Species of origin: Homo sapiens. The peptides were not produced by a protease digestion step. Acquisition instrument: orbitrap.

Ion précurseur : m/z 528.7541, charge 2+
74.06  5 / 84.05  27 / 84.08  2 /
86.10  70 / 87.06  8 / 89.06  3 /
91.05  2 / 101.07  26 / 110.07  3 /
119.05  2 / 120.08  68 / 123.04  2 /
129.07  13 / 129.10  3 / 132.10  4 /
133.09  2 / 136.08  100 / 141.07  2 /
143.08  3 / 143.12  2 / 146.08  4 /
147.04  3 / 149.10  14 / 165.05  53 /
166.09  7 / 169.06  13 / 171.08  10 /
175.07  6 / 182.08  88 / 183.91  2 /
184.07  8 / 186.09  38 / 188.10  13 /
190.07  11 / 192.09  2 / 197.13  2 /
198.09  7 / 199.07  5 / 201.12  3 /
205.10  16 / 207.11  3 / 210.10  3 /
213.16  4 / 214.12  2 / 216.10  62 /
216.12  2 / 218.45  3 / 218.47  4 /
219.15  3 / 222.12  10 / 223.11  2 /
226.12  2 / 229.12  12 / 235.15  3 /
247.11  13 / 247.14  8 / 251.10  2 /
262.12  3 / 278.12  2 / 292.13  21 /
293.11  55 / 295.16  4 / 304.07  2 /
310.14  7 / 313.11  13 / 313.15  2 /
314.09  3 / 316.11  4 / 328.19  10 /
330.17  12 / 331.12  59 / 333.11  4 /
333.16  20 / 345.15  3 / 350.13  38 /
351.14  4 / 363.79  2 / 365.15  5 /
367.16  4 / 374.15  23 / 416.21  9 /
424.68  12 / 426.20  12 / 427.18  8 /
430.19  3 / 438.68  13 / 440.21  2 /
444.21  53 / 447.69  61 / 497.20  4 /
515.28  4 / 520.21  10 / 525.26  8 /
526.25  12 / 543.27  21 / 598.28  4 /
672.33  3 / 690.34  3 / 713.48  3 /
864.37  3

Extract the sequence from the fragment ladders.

For precursor m/z 528.7541 and charge 2+: neutral mass 1055.494 Da.

Take water plus a proton (19.018) as the start and read the y series from the C-terminus:
y1 182.08: +163.06 = Y
y2 310.14: +128.06 = Q
y3 367.16: +57.02 = G
Mass difference, last y ion to MH+: 689.34 = a stretch of undetermined residues

With a proton (1.007) as the starting point, the b ladder from the N-terminus reads:
b2 216.10: +215.09 = a gap, perhaps N + T, or Q + S
b3 331.12: +115.02 = D
b4 444.21: +113.09 = L/I
b5 543.27: +99.06 = V
b6 690.34: +147.07 = F
Last b -> MH+ - H2O (whole peptide): 348.15 = a stretch of undetermined residues

Reading, N- to C-terminus: [gap 215.09]DLVFGQY (unresolved stretches are given as masses). Any L could be I.

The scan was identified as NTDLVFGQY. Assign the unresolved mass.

215.09 = NT (calculated 215.091)
Peptide mass: 1055.492 Da (calculated).

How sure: confident, 99%
Peaks accounted for: {"182.08": "y(1)", "310.14": "y(2)", "367.16": "y(3)", "216.10": "b(2)", "331.12": "b(3)", "444.21": "b(4)", "543.27": "b(5)", "690.34": "b(6)", "292.13": "y(2)-H2O", "293.11": "y(2)-NH3", "350.13": "y(3)-NH3", "497.20": "y(4)-NH3", "198.09": "b(2)-H2O", "199.07": "b(2)-NH3", "313.11": "b(3)-H2O", "314.09": "b(3)-NH3", "426.20": "b(4)-H2O", "427.18": "b(4)-NH3", "525.26": "b(5)-H2O", "526.25": "b(5)-NH3", "672.33": "b(6)-H2O", "87.06": "a(1)", "188.10": "a(2)", "416.21": "a(4)", "515.28": "a(5)", "186.09": "internal-GQ", "201.12": "internal-DL-CO", "205.10": "internal-FG", "213.16": "internal-LV", "219.15": "internal-VF-CO", "229.12": "internal-DL", "247.14": "internal-VF", "328.19": "internal-DLV", "330.17": "internal-TDL", "333.16": "internal-FGQ", "74.06": "immonium T", "84.05": "immonium Q-NH3", "86.10": "immonium L/I", "101.07": "immonium Q", "120.08": "immonium F", "136.08": "immonium Y"}